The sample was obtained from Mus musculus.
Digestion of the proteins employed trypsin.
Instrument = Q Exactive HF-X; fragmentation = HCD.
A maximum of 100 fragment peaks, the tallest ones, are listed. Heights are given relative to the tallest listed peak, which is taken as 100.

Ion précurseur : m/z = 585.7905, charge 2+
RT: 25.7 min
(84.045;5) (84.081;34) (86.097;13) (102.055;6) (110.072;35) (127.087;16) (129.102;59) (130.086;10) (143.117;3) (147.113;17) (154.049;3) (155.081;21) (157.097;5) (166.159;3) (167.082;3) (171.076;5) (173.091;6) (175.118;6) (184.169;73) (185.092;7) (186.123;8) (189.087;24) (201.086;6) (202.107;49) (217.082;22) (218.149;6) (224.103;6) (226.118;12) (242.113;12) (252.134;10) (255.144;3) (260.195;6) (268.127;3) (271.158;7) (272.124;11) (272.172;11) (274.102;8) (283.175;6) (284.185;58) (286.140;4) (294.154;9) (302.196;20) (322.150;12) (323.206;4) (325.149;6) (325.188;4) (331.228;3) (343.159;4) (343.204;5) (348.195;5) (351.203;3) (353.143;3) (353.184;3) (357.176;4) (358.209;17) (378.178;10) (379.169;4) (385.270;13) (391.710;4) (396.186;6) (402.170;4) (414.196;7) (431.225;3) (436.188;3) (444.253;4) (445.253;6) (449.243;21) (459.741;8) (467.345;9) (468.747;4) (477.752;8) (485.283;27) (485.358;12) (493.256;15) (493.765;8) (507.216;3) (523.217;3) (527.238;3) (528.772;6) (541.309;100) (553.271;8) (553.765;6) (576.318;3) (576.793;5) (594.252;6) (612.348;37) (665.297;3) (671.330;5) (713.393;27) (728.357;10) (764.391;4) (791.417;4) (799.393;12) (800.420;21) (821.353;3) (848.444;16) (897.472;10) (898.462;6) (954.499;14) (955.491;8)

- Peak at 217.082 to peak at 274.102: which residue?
  Gap: 57.020 | Match: glycine (G) | Residue mass: 57.021

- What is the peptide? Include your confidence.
  SEGPSTAPTAPR
Certainty: 99%

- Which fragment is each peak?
  y5 (541.309), y6 (612.348), y7 (713.393), a2 (189.087), b2 (217.082), y9^2 (449.243), y8 (800.420), y10 (954.499), int(GPS) (242.113), y2 (272.172), y9 (897.472), y10^2 (477.752), b3 (274.102), int(GPS-H2O) (224.103), y1 (175.118), immonium E (102.055), p-H2O^2 (576.793), immonium E-H2O (84.045), y7-H2O^2 (348.195), y3 (343.204), y8-H2O^2 (391.710), int(GPST) (343.159), int(PST) (286.140), y10-H2O^2 (468.747), y4 (444.253), int(PSTA) (357.176), y2-NH3 (255.144), b4-H2O (353.143), int(PST-H2O) (268.127)

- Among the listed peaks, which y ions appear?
  y1, y2, y3, y4, y5, y6, y7, y8, y9 and y10.

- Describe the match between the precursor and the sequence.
  Theory gives m/z 585.7911; the error is then -1.0 ppm.